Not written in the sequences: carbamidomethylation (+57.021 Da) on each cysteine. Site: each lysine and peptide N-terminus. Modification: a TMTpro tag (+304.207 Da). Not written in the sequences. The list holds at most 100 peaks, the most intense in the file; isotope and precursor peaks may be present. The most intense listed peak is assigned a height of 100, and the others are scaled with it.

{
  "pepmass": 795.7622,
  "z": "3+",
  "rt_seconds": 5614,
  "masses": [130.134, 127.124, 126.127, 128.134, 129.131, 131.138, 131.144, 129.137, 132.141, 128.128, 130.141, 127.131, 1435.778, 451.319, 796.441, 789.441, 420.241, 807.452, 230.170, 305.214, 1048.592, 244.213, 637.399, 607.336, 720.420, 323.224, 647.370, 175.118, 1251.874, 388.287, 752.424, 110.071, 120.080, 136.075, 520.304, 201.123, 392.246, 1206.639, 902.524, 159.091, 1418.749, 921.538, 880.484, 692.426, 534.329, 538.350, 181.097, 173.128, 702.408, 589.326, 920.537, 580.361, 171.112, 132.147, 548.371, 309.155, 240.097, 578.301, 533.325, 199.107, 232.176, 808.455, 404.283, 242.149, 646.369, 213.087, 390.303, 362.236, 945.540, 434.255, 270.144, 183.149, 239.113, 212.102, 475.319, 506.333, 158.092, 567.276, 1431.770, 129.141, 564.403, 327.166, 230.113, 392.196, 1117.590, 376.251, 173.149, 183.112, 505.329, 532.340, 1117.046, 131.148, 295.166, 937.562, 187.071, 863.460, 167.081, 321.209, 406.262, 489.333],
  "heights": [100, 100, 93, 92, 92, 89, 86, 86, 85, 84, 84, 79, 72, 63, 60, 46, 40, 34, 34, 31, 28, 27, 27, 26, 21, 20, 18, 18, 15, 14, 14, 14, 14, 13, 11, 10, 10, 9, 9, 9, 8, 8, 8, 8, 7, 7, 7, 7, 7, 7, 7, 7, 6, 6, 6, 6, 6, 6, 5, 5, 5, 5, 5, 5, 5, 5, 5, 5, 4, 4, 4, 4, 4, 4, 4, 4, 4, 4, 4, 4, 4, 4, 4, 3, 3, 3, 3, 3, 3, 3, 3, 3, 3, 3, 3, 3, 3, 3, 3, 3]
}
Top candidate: SQSLSLQMPTQQDWK
Est. probability: 99%
Competing matches: nothing close
Mods: only the fixed ones; Chemical formula: C92[13C]14H171N23[15N]4O32S; Calculated monoisotopic mass: 2384.2655 Da; Share of listed intensity explained: 71%; From protein: AMP deaminase 3 (Ampd3, O08739); Protein positions: 83-97; Species: Mus musculus; Observed mass: 2384.265 Da
Peak labels:
y1: 451.319
y2: 637.399
y3: 752.424
y4: 880.484
y7: 1206.639
b1: 392.246
b2: 520.304
b3: 607.336
b4: 720.420
b5: 807.452
b6: 920.537
b7: 1048.592
y4-NH3: 863.460
b3-H2O: 589.326
b4-H2O: 702.408
b5-H2O: 789.441
b6-H2O: 902.524
a4: 692.426
int. PTQ-H2O: 309.155
int. PTQ: 327.166
imm W: 159.091
cleaved tag: 305.214
tag reporter: 126.127
tag reporter: 127.124
tag reporter: 127.131
tag reporter: 128.128
tag reporter: 128.134
tag reporter: 129.131
tag reporter: 129.137
tag reporter: 129.141
tag reporter: 130.134
tag reporter: 130.141
tag reporter: 131.138
tag reporter: 131.144
tag reporter: 131.148
tag reporter: 132.141
tag reporter: 132.147
b5 13C: 808.455

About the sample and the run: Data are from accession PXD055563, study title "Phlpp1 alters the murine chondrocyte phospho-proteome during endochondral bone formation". Organism of origin: Mus musculus. Recorded for this sample: material: chondrocytes; extract: total protein (unenriched); fraction: 10. Proteins were proteolysed with trypsin. The measurements were made on Orbitrap Fusion Lumos.